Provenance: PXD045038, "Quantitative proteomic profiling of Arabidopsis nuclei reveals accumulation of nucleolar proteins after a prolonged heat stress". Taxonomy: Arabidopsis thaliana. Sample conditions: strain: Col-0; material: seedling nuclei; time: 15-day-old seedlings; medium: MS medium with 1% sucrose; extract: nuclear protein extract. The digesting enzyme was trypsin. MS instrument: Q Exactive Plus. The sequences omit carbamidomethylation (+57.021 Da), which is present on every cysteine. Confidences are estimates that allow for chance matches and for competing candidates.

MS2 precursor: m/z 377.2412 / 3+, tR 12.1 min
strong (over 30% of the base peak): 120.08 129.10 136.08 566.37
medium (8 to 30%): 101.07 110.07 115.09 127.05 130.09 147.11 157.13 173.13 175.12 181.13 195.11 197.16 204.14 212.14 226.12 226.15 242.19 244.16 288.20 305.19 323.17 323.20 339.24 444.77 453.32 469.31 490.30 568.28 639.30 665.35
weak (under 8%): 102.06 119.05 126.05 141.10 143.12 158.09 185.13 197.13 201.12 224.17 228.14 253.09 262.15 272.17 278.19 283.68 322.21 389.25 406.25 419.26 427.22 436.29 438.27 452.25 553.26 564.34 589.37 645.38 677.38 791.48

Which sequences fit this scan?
{"KLPPQPPKPK": "confident, 99%"}

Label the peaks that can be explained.
147.11 -> y1+ | 244.16 -> y2+ | 469.31 -> y4+ | 566.37 -> y5+ | 283.68 -> y5++ | 791.48 -> y7+ | 444.77 -> y8++ | 242.19 -> b2+ | 339.24 -> b3+ | 436.29 -> b4+ | 564.34 -> b5+ | 129.10 -> y1-H2O+ | 130.09 -> y1-NH3+ | 226.15 -> y2-H2O+ | 224.17 -> b2-H2O+ | 322.21 -> b3-NH3+ | 419.26 -> b4-NH3+ | 323.17 -> internal-PPQ | 323.20 -> internal-PPK | 101.07 -> imm. Q

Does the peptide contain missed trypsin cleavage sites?
Missed sites: 1, after K1.